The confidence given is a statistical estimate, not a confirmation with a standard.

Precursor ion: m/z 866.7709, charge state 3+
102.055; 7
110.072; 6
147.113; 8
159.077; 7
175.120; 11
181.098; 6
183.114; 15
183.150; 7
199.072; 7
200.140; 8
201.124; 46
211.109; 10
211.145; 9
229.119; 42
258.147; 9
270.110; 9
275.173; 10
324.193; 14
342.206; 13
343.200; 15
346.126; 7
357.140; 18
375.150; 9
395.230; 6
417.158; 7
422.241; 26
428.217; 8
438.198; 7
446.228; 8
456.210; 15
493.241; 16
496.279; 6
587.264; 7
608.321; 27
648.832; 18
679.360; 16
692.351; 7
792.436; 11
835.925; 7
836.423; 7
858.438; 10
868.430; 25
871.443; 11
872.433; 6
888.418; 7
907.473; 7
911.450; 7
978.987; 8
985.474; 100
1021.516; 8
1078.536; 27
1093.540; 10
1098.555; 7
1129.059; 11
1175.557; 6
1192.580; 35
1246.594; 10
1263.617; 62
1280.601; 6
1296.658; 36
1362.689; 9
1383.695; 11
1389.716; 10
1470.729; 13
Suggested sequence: EVIATEDVASLSSPTLPSSSLSHDR
Certainty: 99%
Alternatives: none found
Modified residues: none
Calculated mass: 2597.2821 Da
Matched intensity: 50%
Backbone bonds with an ion: 12 of 24
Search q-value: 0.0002
Protein's organism: Mus musculus
Measured neutral mass: 2597.291 Da
Order not fixed by the main ion series: E1-V2, T5-V8, S10-L11, P14-T15, S18-D24
Annotation: a1 at 102.06, imm(H) at 110.07, internal-AS at 159.08, y1 at 175.12, internal-LP-CO at 183.15, a2 at 201.12, b2-H2O at 211.11, internal-LP at 211.15, b2 at 229.12, internal-VAS at 258.15, b3-H2O at 324.19, b3 at 342.21, internal-TED at 346.13, b4-H2O at 395.23, y9 2+ at 493.24, b5-H2O at 496.28, y12 2+ at 648.83, y13 2+ at 692.35, y16 2+ at 835.93, y16 2+ isotope at 836.42, y17 2+ at 871.44, y8 at 888.42, y9 at 985.47, y21 2+ at 1093.54, y10 at 1098.56, y22 2+ at 1129.06, y12 at 1296.66, y13 at 1383.70, y14 at 1470.73

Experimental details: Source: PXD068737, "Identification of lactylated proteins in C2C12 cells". Sample: Mus musculus. The study examines a lactate-responsive subtype of mitochondria-derived vesicles in mouse C2C12 muscle cells. Cells treated with lactate were lysed and lactylated proteins were enriched by immunoprecipitation with an anti-lactyl-lysine antibody and identified by LC-MS/MS. A single immunoprecipitation run is deposited. Sample conditions: strain: C2C12; material: cells; treatment: lactate; dose: 50 mM; extract: anti-lactyl-lysine immunoprecipitation. The sample was digested using trypsin. The instrument was Orbitrap Exploris 480, and the fragmentation method was HCD.